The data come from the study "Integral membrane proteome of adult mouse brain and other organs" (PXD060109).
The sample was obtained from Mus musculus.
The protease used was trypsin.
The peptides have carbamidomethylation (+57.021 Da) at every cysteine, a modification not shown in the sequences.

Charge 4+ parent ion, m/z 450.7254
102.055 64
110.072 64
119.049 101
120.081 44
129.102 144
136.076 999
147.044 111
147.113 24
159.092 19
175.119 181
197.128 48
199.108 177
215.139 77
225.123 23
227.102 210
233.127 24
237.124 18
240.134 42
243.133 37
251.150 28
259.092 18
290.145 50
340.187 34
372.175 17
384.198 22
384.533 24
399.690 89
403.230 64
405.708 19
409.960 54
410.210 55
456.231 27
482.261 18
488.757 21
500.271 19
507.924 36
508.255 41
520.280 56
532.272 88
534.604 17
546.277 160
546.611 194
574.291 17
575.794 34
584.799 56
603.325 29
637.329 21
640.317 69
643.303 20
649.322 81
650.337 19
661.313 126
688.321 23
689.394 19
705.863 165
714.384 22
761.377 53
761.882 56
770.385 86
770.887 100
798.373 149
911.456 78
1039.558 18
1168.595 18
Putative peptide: YPEIEEKLHEEIDR, confident
Mods: none
Molecular formula: C79H122N20O28
Monoisotopic mass: 1798.8737 Da
Bonds covered: 13 of 13
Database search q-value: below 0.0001
From protein: Cytochrome P450 2E1 (Cyp2e1, Q05421)
Observed mass: 1798.872 Da
Interpreted peaks:
Imm-E	102.055
Imm-H	110.072
Imm-Y	136.076
y(1)	175.119
int PE-CO	199.108
int EI-CO	215.139
int EI-H2O	225.123
int PE	227.102
a(2)	233.127
int EI	243.133
int LH	251.150
int EE	259.092
y(2)	290.145
int PEI	340.187
int EIE	372.175
y(6)++	399.690
y(3)	403.230
y(13)++++	409.960
y(13)++++ M+1	410.210
y(7)++	456.231
int IEEK	500.271
y(8)++	520.280
y(4)	532.272
y(13)+++	546.277
y(13)+++ M+1	546.611
y(9)-H2O++	575.794
y(9)++	584.799
y(10)-H2O++	640.317
y(5)-H2O	643.303
y(10)++	649.322
y(5)	661.313
y(11)++	705.863
y(12)-H2O++	761.377
y(12)-H2O++ M+1	761.882
y(12)++	770.385
y(12)++ M+1	770.887
y(6)	798.373
y(7)	911.456
y(8)	1039.558
y(9)	1168.595